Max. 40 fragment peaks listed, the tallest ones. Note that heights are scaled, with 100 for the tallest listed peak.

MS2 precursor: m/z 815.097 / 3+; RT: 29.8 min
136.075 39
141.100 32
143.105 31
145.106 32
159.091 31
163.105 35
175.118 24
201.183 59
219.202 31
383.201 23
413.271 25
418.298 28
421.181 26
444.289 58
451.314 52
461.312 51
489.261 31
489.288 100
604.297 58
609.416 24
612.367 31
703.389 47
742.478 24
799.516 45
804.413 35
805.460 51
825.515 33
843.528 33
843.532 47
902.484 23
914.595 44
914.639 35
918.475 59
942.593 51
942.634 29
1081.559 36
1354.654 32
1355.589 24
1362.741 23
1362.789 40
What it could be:
1) [+304.2054]-RPALTVFGTDYNTVDGTGVR | 90%
Intensity explained: 34% | Backbone bonds with an ion: 9 of 19 | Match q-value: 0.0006 | Measured neutral mass: 2442.269 Da | Order taken from the database: P2-L4, F7-D10, T13-V14, D15-V19
Ion assignments: 136.075 is Y immonium | 175.118 is y1 | 413.271 is b5-H2O^2 | 461.312 is b1 | 604.297 is y6 | 612.367 is b3-NH3 | 742.478 is b4 | 804.413 is y8 | 825.515 is b5-H2O | 843.532 is b5 | 918.475 is y9 | 942.593 is b6 | 1362.789 is b10

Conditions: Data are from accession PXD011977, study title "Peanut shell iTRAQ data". Sampled organism(s): Arachis hypogaea. Experimental condition: run type: fraction series; material: shell; extract: high-pH reversed-phase peptide fraction; itraq channels: mixed treatment conditions. Digestion enzyme: trypsin. These spectra were measured on TripleTOF 5600.